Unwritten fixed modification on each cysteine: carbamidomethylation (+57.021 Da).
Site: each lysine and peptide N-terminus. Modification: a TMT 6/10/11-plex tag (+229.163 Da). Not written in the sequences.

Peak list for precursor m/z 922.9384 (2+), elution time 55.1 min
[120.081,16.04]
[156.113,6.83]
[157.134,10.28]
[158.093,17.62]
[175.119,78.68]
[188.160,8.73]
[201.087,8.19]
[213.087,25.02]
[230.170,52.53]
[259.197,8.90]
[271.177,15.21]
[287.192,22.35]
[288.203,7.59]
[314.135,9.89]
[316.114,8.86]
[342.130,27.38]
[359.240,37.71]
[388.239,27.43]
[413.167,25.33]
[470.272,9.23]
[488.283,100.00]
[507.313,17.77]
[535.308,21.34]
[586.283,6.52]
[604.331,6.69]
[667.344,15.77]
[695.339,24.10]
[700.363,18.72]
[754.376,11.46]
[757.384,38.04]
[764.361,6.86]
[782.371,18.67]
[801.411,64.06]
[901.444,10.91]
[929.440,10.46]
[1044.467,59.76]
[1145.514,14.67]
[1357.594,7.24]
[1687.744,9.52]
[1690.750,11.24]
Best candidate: GTFCSFDTPDEAIR
How sure: 0.99
Close rivals: none
PTMs: only the fixed ones
Explained intensity: 90%
Bonds covered: 12 of 13
From protein: 4-aminobutyrate aminotransferase, mitochondrial (Abat, P61922)
Protein's organism: Mus musculus
Order taken from the database: P9-D10
Fragment annotation: 120.081 = imm(F), 158.093 = y1-NH3, 175.119 = y1, 201.087 = int EA, 213.087 = int PD, 230.170 = tag ion, 259.197 = a1, 271.177 = y2-NH3, 287.192 = b1, 288.203 = y2, 314.135 = int DTP, 316.114 = int DEA, 342.130 = int PDE, 359.240 = y3, 388.239 = b2, 413.167 = int PDEA, 470.272 = y4-H2O, 488.283 = y4, 507.313 = a3, 535.308 = b3, 586.283 = y5-NH3, 667.344 = a4, 695.339 = b4, 700.363 = y6, 754.376 = a5, 764.361 = b5-H2O, 782.371 = b5, 801.411 = y7, 901.444 = a6, 929.440 = b6, 1044.467 = b7, 1145.514 = b8, 1357.594 = b10

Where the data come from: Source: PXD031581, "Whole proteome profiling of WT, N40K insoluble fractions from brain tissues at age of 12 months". Species sampled: Mus musculus. Conditions of this sample: run type: fraction series; material: hippocampus; time: 12 months of age; extract: RIPA-insoluble fraction (8 M urea, 2% SDS); tmt mix: wild type and N40K transgenic; fraction: 35. Protease used: trypsin. Instrument: Q Exactive HF; fragmentation: HCD.